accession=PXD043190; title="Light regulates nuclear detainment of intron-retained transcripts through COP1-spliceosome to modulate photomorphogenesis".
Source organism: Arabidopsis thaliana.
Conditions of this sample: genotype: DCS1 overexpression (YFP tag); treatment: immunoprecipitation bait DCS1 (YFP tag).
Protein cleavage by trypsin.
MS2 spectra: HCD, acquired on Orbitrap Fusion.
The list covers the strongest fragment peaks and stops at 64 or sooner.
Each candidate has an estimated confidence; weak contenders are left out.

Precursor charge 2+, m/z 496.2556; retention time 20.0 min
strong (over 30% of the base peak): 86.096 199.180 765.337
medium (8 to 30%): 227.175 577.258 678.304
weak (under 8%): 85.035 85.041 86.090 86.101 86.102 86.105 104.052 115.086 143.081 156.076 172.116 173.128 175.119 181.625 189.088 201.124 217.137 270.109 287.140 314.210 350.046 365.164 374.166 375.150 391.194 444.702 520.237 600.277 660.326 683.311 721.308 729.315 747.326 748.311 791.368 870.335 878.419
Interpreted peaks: 86.10 Imm-L/I, 173.13 int IS-CO, 175.12 y1, 189.09 int ST, 199.18 a2, 201.12 int IS, 227.18 b2, 314.21 b3, 374.17 y3-NH3, 375.15 int STGE, 391.19 y3, 520.24 y4, 577.26 y5, 678.30 y6, 747.33 y7-H2O, 748.31 y7-NH3, 765.34 y7, 878.42 y8
Leading candidate: LISTGESER (confidence 99%)
Elemental formula: C40H70N12O17 | Monoisotopic mass: 990.4982 Da | Share of listed intensity explained: 87% | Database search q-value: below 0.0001 | From protein: Syntaxin-121 (SYP121, Q9ZSD4) | Organism: Arabidopsis thaliana | Neutral mass: 990.497 Da